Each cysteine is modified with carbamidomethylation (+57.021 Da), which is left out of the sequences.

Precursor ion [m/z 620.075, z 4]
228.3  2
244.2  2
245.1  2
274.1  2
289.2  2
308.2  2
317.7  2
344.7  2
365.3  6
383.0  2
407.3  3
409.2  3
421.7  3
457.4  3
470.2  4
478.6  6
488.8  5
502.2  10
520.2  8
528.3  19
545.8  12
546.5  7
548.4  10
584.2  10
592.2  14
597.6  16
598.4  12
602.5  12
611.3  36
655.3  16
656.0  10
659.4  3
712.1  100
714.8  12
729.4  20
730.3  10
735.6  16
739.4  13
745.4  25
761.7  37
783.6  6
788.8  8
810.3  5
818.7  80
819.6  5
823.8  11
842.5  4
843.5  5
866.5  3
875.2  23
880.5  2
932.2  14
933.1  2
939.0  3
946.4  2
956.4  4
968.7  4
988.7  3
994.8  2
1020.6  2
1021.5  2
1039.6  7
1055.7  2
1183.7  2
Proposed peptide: ICNNLNINVLDVIEMANKHPR (0.99)
Share of listed intensity explained: 59%
Cleavages seen: 11 of 20
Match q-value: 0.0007
Protein: Capsular polysaccharide biosynthesis protein CapO (capO, A0A0H3K6C8)
Taxon: Staphylococcus aureus
Neutral mass: 2476.271 Da
Order not shown by the fragments: D11-V12, I13-K18, H19-R21
Interpreted peaks: b2 = 274.1 | y3 = 409.2 | b4 = 502.2 | y4-17 = 520.2 | b9(2+) = 528.3 | y9(2+) = 548.4 | y11(2+) = 655.3 | y12(2+) = 712.1 | b6 = 729.4 | b6 isotope = 730.3 | y19(3+) = 735.6 | b13-18(2+) = 739.4 | y13(2+) = 761.7 | y20(3+) = 788.8 | y14(2+) = 818.7 | b7 = 842.5 | y15(2+) = 875.2 | y16(2+) = 932.2 | b8 = 956.4 | y17(2+) = 988.7

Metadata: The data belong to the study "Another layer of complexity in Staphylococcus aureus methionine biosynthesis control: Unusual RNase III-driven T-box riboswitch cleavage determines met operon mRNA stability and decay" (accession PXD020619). Sample origin: Staphylococcus aureus subsp. aureus str. Newman. Enzyme: trypsin. Fragments were measured at unit resolution, so match them within 0.5 m/z.